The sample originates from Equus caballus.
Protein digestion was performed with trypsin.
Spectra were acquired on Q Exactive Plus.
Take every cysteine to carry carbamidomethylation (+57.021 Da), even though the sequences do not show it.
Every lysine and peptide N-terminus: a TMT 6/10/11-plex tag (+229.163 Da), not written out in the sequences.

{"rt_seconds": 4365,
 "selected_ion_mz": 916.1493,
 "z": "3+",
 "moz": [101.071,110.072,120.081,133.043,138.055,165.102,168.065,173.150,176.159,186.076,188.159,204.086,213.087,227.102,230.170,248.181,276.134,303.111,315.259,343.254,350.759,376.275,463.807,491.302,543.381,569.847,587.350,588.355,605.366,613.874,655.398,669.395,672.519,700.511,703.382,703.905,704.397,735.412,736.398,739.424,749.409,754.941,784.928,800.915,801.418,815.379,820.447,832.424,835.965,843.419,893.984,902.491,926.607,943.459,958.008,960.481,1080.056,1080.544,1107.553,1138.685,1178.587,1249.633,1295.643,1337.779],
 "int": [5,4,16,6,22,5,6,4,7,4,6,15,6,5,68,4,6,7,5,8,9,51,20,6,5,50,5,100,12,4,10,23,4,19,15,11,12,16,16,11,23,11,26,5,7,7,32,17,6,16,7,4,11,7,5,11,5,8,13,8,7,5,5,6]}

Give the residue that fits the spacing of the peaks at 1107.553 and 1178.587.
Subtraction gives 71.034, which matches the residue mass of alanine (A) (71.037).

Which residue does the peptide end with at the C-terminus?
Lysine, symbol K.

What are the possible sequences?
LKPEPDAQCAAFQEDPDK
Match probability: 0.99

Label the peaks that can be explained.
376.28	y1
491.30	y2
588.36	y3
703.38	y4
832.42	y5
960.48	y6
1107.55	y7
1178.59	y8
1249.63	y9
343.25	b1
700.51	b2
350.76	b2^2
926.61	b4
463.81	b4^2
1138.69	b6
569.85	b6^2
605.37	b7^2
1337.78	b8
669.40	b8^2
749.41	b9^2
784.93	b10^2
820.45	b11^2
893.98	b12^2
958.01	b13^2
943.46	y6-17
315.26	a1
672.52	a2
213.09	internal PD
227.10	internal PE
276.13	internal FQ
303.11	internal CAA
101.07	Imm-Q
120.08	Imm-F
133.04	Imm-C(cam)
230.17	intact tag

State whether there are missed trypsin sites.
There are none.

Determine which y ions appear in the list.
y1, y2, y3, y4, y5, y6, y7, y8 and y9.

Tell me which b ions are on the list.
b1, b2, b4, b6, b7, b8, b9, b10, b11, b12 and b13.